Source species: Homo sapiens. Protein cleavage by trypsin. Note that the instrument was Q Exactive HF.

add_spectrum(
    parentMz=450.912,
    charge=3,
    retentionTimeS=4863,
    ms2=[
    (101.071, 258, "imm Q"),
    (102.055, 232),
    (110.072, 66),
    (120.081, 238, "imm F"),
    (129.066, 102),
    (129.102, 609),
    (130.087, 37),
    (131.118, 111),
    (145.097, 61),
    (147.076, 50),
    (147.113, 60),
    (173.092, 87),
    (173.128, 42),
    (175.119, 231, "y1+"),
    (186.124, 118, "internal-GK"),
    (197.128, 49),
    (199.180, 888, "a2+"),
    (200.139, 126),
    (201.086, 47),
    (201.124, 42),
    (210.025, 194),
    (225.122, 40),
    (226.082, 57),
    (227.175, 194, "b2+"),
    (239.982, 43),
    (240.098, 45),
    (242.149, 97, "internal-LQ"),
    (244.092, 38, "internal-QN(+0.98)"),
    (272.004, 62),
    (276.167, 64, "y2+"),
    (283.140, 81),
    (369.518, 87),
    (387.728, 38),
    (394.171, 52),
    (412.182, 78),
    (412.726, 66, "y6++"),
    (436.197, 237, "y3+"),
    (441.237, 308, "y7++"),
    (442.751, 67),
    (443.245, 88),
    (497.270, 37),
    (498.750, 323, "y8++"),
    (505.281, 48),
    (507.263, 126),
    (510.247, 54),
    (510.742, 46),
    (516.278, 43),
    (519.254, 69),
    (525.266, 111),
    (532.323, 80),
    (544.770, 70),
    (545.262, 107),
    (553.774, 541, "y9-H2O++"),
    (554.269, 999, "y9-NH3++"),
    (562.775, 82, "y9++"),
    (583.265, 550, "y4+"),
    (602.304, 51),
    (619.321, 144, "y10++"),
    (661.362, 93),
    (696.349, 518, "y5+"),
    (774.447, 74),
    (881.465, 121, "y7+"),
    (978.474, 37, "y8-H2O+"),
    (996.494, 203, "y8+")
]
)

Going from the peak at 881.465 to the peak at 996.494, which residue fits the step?
Taking the difference yields 115.029, in agreement with asparagine (N) with deamidation, residue mass 115.027.

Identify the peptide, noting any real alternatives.
1) LLQN(+0.98)GKLFC(+57.02)TR | 99%

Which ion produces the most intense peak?
The peak at m/z 554.269 comes from y9-NH3++, that is, the last 9 residues (QNGKLFCTR), charge 2+ after loss of ammonia.